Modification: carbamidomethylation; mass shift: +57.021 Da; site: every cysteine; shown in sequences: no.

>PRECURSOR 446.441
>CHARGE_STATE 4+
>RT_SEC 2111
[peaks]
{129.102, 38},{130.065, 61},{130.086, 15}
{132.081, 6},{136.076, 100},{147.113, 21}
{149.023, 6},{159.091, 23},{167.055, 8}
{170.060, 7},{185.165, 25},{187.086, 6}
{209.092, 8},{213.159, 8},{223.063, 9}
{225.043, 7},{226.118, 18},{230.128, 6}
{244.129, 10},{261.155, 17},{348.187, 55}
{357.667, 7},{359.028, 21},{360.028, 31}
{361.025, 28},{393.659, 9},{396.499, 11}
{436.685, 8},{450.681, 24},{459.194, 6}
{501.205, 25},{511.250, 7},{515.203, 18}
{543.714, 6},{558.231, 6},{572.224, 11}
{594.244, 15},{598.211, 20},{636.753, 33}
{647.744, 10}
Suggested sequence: LVAWYDNEWGYSNK with a calcium ion in place of two protons (+37.947 Da) (unlocalised) [about even, 40%]
Observed mass: 1781.735 Da
Labelled peaks: 136.076: Imm-Y; 348.187: y3; 129.102: y1-18; 185.165: a2; 159.091: Imm-W; 147.113: y1; 261.155: y2; 130.086: y1-17; 244.129: y2-17; 213.159: b2; 511.250: y4

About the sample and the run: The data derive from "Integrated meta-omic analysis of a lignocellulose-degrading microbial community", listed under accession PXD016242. Proteolysis was carried out with trypsin. MS/MS on Q Exactive, fragmentation by HCD.